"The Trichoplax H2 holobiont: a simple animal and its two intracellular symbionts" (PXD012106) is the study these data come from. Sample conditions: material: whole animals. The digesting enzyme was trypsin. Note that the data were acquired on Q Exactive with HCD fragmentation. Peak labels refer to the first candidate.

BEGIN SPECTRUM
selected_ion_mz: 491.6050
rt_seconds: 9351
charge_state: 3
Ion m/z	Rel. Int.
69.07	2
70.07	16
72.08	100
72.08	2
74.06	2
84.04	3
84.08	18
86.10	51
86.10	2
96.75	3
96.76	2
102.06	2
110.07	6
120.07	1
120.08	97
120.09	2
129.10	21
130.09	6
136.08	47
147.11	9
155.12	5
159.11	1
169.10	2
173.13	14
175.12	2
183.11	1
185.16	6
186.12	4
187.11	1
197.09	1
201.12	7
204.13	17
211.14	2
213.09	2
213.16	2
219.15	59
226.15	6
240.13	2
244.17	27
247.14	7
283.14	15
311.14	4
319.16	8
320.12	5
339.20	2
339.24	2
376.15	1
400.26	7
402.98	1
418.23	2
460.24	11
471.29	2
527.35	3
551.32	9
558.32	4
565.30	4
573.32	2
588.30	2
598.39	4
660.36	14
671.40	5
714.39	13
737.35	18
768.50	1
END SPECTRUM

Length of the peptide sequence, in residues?
Residues: 13.

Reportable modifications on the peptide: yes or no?
No, nothing to report.

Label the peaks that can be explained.
mz,ion
147.11,y1 +K
74.06,y1 2+
244.17,y2 +P
187.11,y3 2+ +E
460.24,y4 +S
573.32,y5 +I
660.36,y6 +S
226.15,b2 +KP
339.24,b3 +L
551.32,b5 +PD
714.39,b6 +Y
129.10,y1-H2O
130.09,y1-NH3
173.13,int SI-CO
183.11,int SI-H2O
201.12,int SI
211.14,int PL
213.09,int PD
376.15,int PDY
70.07,imm P
72.08,imm V
84.04,imm E-H2O
84.08,imm K-NH3
86.10,imm L/I
102.06,imm E
136.08,imm Y

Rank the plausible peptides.
KPLPDYVSISEPK, 0.99
Looks chimeric with: YFISAPVGK, 2+, precursor 491.27. Ions: y2 204.13, b2 311.14, y4 400.26, y5 471.29, y6 558.32, y7 671.40